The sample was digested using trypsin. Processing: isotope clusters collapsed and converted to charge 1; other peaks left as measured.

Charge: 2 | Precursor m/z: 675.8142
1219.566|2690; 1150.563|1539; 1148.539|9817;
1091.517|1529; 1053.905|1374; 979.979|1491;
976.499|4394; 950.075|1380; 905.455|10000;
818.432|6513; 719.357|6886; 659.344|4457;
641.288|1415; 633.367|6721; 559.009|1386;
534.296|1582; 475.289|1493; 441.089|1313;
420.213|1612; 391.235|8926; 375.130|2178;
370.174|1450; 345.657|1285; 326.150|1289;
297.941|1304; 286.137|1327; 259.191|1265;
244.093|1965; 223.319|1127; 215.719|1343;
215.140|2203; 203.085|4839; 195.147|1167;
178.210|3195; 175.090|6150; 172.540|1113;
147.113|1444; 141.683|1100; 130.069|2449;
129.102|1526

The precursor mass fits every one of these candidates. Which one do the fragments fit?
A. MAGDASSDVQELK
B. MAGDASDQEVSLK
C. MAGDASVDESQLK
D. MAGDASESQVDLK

Candidate C. Matched b and y fragment ions: 9 for A, 9 for B, 11 for C and 9 for D.

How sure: 99%
Matched peaks: y8 at 905.455, y11 at 1148.539, y6 at 719.357, y7 at 818.432, a2 at 175.090, b2 at 203.085, y9 at 976.499, y12 at 1219.566, b4 at 375.130, internal AGD at 244.093, y10 at 1091.517, y1-18 at 129.102, y4 at 475.289, y1 at 147.113